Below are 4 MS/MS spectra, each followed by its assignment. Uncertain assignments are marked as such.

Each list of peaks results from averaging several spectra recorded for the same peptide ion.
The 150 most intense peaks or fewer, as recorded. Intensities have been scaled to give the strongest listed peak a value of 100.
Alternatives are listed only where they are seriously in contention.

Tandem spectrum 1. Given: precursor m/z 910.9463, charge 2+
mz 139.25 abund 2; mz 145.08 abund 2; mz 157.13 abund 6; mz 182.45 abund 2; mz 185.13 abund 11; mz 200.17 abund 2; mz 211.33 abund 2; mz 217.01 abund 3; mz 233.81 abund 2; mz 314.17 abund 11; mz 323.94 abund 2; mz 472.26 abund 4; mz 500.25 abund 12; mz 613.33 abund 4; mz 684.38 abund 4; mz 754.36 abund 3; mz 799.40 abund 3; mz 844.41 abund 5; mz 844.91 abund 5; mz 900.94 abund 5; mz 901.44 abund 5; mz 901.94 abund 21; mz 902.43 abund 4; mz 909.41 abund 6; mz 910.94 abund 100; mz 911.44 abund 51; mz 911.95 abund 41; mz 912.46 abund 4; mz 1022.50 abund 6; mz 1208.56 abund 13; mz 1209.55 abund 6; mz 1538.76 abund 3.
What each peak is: y7 = 1022.50, y9 = 1208.56, y11^2+ = 754.36, b2 = 185.13, b3 = 314.17, b4 = 500.25, b5 = 613.33, b6 = 684.38, b7 = 799.40, a2 = 157.13, a4 = 472.26, prec-H2O^2+ = 901.94, prec^2+ = 910.94, prec-H2O^2+ isotope = 902.43, prec^2+ isotope = 911.44, prec^2+ 2nd isotope = 911.95, prec^2+ 3rd isotope = 912.46, y9 isotope = 1209.55
Peptide call: ALEWLADIWWDDK(+15.99)K(+15.99) (0.90)

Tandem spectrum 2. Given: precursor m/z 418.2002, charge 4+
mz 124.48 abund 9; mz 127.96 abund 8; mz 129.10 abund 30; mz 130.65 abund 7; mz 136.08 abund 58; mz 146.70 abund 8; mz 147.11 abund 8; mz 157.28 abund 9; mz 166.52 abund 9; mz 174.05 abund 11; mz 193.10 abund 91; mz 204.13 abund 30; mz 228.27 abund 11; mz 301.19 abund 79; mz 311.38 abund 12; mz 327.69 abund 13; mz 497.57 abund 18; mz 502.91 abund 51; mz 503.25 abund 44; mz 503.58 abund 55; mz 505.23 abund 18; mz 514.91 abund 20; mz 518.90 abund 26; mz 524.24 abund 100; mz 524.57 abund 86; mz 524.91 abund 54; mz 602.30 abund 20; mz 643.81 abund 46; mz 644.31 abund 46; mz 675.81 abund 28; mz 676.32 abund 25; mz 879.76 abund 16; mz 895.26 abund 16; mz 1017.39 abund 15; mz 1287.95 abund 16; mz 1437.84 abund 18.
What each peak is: y1 = 147.11, y2 = 204.13, y3 = 301.19, y9^2+ = 602.30, y10^2+ = 675.81, y11^3+ = 505.23, y12^3+ = 524.24, y10-CH4SO^2+ = 643.81, a2 = 129.10, Y immonium = 136.08, y12^3+ isotope = 524.57, y12^3+ 2nd isotope = 524.91, y10-CH4SO^2+ isotope = 644.31, y10^2+ isotope = 676.32
Peptide call: VGYM(+15.99)HW(+15.99)YQQK(+15.99)PGK (0.60); VGYM(+15.99)H(+15.99)WYQQK(+15.99)PGK (0.35)
Too few site-determining ions to place the modification firmly.

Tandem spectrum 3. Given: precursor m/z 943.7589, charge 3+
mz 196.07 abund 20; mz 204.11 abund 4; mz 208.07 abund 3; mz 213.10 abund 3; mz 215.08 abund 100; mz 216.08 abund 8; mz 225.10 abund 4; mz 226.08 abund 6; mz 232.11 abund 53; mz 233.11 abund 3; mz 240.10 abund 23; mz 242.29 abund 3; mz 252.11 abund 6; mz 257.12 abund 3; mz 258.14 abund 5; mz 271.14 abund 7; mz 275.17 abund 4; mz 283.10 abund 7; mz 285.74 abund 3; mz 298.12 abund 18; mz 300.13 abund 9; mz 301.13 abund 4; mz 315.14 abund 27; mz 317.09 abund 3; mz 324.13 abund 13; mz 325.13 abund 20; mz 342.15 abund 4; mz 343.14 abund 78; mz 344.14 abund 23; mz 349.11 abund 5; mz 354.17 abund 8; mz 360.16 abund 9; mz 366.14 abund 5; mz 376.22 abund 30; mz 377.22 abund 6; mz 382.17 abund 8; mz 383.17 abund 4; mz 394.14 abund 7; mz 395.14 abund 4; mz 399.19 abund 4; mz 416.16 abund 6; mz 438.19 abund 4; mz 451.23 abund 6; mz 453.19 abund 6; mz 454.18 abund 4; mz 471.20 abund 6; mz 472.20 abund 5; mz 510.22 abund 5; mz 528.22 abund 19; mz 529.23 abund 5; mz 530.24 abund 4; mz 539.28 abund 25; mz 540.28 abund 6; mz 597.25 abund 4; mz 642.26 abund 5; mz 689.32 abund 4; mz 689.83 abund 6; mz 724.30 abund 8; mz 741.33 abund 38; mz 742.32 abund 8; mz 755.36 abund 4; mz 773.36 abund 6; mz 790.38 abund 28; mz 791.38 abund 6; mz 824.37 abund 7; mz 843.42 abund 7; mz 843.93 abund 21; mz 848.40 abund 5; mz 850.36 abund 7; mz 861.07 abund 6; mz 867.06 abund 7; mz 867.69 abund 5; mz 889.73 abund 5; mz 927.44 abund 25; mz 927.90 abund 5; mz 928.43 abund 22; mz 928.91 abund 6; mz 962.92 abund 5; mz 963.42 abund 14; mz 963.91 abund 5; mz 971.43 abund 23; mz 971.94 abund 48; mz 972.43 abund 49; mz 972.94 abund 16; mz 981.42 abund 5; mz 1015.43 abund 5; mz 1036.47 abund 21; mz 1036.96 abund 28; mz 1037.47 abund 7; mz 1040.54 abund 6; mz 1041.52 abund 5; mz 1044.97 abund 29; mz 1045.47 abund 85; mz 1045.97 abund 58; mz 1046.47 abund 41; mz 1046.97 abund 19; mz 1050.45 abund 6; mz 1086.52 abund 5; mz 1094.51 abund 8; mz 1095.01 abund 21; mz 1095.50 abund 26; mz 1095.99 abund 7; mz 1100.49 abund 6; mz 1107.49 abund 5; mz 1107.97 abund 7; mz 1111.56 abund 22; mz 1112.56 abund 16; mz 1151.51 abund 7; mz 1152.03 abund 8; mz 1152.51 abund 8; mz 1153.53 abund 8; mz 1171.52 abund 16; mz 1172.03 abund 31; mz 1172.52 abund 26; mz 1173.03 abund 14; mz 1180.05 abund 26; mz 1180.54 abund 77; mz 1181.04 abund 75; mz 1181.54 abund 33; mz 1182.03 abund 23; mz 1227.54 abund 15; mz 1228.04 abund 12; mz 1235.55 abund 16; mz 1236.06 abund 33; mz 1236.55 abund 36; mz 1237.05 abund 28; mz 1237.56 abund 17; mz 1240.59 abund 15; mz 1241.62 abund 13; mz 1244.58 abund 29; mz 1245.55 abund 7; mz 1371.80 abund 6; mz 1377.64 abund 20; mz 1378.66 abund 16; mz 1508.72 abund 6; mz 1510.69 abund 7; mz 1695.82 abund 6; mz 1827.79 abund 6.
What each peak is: y2 = 275.17, y3 = 376.22, y4 = 539.28, y6 = 790.38, y7 = 927.44, y8 = 1040.54, y9 = 1111.56, y10 = 1240.59, y11 = 1377.64, y11^2+ = 689.32, y12 = 1508.72, y15^2+ = 927.90, y16^2+ = 971.43, y17^2+ = 1044.97, y18^2+ = 1094.51, y19^2+ = 1151.51, y20^2+ = 1180.05, b2 = 343.14, b3 = 471.20, b4 = 528.22, b5 = 642.26, b6 = 741.33, b20^2+ = 1227.54, y2-NH3 = 258.14, y6-NH3 = 773.36, y16-NH3^2+ = 962.92, y17-NH3^2+ = 1036.47, y20-NH3^2+ = 1171.52, y21-NH3^2+ = 1235.55, b2-H2O = 325.13, b3-H2O = 453.19, b3-NH3 = 454.18, b4-H2O = 510.22, b6-NH3 = 724.30, a2 = 315.14, GNV internal = 271.14, QGN internal = 300.13, FSC(+57.02) internal = 395.14, QGNV internal = 399.19, HEAL internal = 451.23, HYTQ internal = 530.24, QGN internal isotope = 301.13, b2 isotope = 344.14, y3 isotope = 377.22, b4 isotope = 529.23, y4 isotope = 540.28, y11^2+ isotope = 689.83, b6 isotope = 742.32, y6 isotope = 791.38, y7 isotope = 928.43, y16^2+ isotope = 971.94, y16^2+ 2nd isotope = 972.43, y16^2+ 3rd isotope = 972.94, y17-NH3^2+ isotope = 1036.96, y17-NH3^2+ 2nd isotope = 1037.47, y18^2+ isotope = 1095.01, y18^2+ 2nd isotope = 1095.50, y18^2+ 3rd isotope = 1095.99, y9 isotope = 1112.56, y19^2+ isotope = 1152.03, y19^2+ 2nd isotope = 1152.51, y20-NH3^2+ isotope = 1172.03, y20-NH3^2+ 2nd isotope = 1172.52, y20-NH3^2+ 3rd isotope = 1173.03, b20^2+ isotope = 1228.04, y21-NH3^2+ isotope = 1236.06, y21-NH3^2+ 2nd isotope = 1236.55, y21-NH3^2+ 3rd isotope = 1237.05, y10 isotope = 1241.62, y11 isotope = 1378.66
Peptide call: W(+27.99)QQGNVFSC(+57.02)SVMHEALHNHYTQK (0.99)

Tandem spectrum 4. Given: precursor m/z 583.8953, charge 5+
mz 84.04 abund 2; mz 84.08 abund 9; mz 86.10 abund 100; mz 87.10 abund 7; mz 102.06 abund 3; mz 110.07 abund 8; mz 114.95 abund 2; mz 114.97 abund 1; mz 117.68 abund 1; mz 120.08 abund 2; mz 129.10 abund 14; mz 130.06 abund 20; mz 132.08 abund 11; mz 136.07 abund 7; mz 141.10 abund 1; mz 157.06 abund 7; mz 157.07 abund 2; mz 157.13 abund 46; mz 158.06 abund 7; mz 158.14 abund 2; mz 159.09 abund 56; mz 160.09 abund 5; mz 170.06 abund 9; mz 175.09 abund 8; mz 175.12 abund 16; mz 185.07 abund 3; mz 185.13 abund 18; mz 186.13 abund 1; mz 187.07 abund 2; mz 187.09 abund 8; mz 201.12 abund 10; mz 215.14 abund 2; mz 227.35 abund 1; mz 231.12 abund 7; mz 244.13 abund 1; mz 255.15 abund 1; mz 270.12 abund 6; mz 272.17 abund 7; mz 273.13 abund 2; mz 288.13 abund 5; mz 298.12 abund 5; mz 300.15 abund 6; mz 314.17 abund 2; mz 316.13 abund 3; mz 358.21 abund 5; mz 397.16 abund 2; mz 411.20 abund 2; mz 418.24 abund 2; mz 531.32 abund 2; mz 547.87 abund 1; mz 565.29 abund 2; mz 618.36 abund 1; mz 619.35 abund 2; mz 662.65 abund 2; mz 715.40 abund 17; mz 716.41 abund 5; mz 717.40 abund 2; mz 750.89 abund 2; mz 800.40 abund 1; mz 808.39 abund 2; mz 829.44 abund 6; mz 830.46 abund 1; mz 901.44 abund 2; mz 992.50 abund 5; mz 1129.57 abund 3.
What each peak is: y1 = 175.12, y3 = 418.24, y4 = 531.32, y5 = 618.36, y6 = 715.40, y6^2+ = 358.21, y7 = 829.44, y8 = 992.50, y9 = 1129.57, y9^2+ = 565.29, y12^2+ = 750.89, y14^2+ = 901.44, b2 = 185.13, b3 = 314.17, a2 = 157.13, AD internal = 187.07, SL internal = 201.12, DK internal = 244.13, LAD internal = 300.15, E-H2O immonium = 84.04, K-NH3 immonium = 84.08, L/I immonium = 86.10, E immonium = 102.06, H immonium = 110.07, Y immonium = 136.07, W immonium = 159.09, L/I immonium isotope = 87.10, a2 isotope = 158.14, W immonium isotope = 160.09, b2 isotope = 186.13, y6 isotope = 716.41, y6 2nd isotope = 717.40, y7 isotope = 830.46
Peptide call: ALEW(+15.99)LADIWWDDKKHYNPSLKDR (0.45); ALEWLADIW(+15.99)WDDKKHYNPSLKDR (0.45); ALEWLADIWW(+15.99)DDKKHYNPSLKDR (0.05)
Too few site-determining ions to place the modification firmly.

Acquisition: Fragmentation mode: HCD.